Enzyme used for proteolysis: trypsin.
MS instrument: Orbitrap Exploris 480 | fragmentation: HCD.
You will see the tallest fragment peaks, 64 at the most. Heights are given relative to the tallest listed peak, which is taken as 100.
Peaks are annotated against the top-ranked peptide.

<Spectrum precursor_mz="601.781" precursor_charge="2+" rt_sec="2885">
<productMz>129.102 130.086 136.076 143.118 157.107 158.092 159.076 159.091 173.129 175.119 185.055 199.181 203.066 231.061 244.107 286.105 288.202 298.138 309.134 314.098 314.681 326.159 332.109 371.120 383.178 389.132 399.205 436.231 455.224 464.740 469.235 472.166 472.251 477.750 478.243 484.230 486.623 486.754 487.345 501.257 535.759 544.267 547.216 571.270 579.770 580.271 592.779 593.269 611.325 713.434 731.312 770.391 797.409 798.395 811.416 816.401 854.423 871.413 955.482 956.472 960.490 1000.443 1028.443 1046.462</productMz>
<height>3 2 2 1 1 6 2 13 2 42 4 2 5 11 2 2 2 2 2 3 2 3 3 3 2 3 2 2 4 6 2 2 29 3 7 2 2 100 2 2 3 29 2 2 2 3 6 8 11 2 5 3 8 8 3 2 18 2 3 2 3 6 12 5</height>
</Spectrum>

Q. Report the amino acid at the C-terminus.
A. Arginine, written R.

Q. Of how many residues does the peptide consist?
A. It has 10 residues.

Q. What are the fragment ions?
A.
* 486.754 = y8++
* 175.119 = y1
* 544.267 = y9++
* 472.251 = y4
* 854.423 = y7-NH3
* 159.091 = W immonium
* 1028.443 = b9
* 231.061 = b2
* 611.325 = y5-NH3
* 593.269 = prec-NH3++
* 797.409 = y6-NH3
* 478.243 = y8-NH3++
* 1000.443 = a9
* 158.092 = y1-NH3
* 592.779 = prec-H2O++
* 203.066 = a2
* 731.312 = b6
* 455.224 = y4-NH3
* 314.098 = b3-H2O
* 955.482 = y8-NH3
* 389.132 = b4
* 535.759 = y9-NH3++
* 371.120 = b4-H2O
* 477.750 = y8-H2O++
* 332.109 = b3
* 399.205 = y6-NH3++
* 436.231 = y7++
* 159.076 = internal TG
* 244.107 = internal GW
* 501.257 = internal TGWR
* 298.138 = internal PAE
* 314.681 = y5++
* 157.107 = y1-H2O

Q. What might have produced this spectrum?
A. DDTGWRPAER
Probability correct: 99%

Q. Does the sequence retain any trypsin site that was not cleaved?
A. No missed sites.

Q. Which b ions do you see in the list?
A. b2, b3, b4, b6 and b9.

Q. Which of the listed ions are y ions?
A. y1, y4, y5, y7, y8 and y9.